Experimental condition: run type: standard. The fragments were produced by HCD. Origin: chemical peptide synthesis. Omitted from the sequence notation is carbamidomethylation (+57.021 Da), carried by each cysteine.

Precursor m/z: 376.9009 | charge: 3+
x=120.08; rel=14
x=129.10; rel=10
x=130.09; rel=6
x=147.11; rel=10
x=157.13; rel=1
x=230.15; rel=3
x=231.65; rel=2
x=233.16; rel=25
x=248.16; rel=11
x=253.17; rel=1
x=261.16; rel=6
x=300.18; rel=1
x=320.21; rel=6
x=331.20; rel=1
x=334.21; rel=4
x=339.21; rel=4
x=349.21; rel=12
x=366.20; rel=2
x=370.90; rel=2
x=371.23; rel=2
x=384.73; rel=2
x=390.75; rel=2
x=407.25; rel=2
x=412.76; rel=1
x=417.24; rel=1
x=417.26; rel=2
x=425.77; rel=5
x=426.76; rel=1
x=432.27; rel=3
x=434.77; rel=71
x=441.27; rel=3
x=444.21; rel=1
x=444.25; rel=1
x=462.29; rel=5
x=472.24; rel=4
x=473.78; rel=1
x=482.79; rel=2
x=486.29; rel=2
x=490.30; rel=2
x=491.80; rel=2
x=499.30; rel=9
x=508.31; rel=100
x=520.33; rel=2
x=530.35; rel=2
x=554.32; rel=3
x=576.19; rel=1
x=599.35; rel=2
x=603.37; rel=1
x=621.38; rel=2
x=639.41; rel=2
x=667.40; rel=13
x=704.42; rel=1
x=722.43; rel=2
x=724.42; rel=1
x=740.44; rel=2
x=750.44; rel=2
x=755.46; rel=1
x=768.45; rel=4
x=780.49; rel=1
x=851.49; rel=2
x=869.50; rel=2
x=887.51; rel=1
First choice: LFIRHITTK
Confidence: very strong, 99%
Chemical formula: C53H89N15O12 | Calculated monoisotopic mass: 1127.6815 Da | Precursor error: -0.6 ppm
Peak annotations: 120.08 imm(F), 129.10 y1-H2O, 130.09 y1-NH3, 147.11 y1, 230.15 y2-H2O, 231.65 y4++, 233.16 a2, 248.16 y2, 261.16 b2, 300.18 y5++, 331.20 y3-H2O, 334.21 b5++, 339.21 y8+++, 349.21 y3, 370.90 p-H2O+++, 371.23 p-NH3+++, 390.75 b6++, 407.25 IRH internal, 417.26 FIR internal, 425.77 y7-H2O++, 432.27 b7-H2O++, 434.77 y7++, 441.27 b7++, 462.29 y4, 482.79 b8-H2O++, 491.80 b8++, 499.30 y8-H2O++, 508.31 y8++, 520.33 IRHI internal, 530.35 b4, 554.32 FIRH internal, 599.35 y5, 639.41 a5, 667.40 b5, 755.46 y6, 780.49 b6